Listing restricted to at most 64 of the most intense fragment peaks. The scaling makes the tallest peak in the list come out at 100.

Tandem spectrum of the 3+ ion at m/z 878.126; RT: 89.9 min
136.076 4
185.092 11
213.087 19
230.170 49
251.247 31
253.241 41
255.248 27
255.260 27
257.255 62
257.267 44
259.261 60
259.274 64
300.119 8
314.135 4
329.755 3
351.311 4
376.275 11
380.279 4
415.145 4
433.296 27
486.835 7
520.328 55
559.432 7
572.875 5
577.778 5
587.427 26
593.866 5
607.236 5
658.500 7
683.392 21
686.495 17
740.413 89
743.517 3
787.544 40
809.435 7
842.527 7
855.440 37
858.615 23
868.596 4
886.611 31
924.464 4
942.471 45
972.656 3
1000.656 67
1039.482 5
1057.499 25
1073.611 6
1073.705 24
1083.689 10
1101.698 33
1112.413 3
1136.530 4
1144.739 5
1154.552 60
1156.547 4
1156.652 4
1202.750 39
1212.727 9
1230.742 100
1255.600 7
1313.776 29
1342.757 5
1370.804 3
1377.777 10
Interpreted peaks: Imm-Y at 136.076, internal PD-CO at 185.092, internal PD at 213.087, intact tag at 230.170, internal PDS at 300.119, internal TPD at 314.135, y1 at 376.275, internal PDSN[Deamidated] at 415.145, y2 at 433.296, y3 at 520.328, a1 at 559.432, y9 2+ at 577.778, b1 at 587.427, a2 at 658.500, y4 at 683.392, b2 at 686.495, y5 at 740.413, b3 at 787.544, y6 at 855.440, a4 at 858.615, b4-H2O at 868.596, b4 at 886.611, y7-H2O at 924.464, y7 at 942.471, a5 at 972.656, b5 at 1000.656, y8-H2O at 1039.482, y8 at 1057.499, a6 at 1073.705, b6-H2O at 1083.689, b6 at 1101.698, y9 at 1154.552, a7 at 1202.750, b7-H2O at 1212.727, b7 at 1230.742, y10 at 1255.600, b8-CH4SO at 1313.776, b8 at 1377.777
Top hit: [TMT6plex]-K[TMT6plex]VTVNTEM[Oxidation]TPDSN[Deamidated]GYSGK[TMT6plex] [0.99]
Modifications: a TMT 6/10/11-plex tag on the N-terminus, a TMT 6/10/11-plex tag on K1, oxidation on M8, deamidation on N13 and a TMT 6/10/11-plex tag on K18; Calculated mass: 2631.3670 Da; Matched intensity: 69%; Bonds covered: 17 of 17; Protein: VWFD domain-containing protein (MGAL_10B075027, A0A8B6DL53); Position in protein: 373-390; Species: Mytilus galloprovincialis; Observed mass: 2631.356 Da; Stretches of unproven order: none

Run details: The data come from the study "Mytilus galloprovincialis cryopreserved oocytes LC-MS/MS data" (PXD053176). Biological source: Mytilus galloprovincialis. Sample details: material: oocytes; multiplexed conditions: seawater control, DMSO 1.5 M, ethylene glycol 1.5 M, each cryoprotectant with flash freezing or monitored slow freezing; fraction: 5. Proteins were digested with trypsin. Acquisition instrument: LTQ Orbitrap Elite.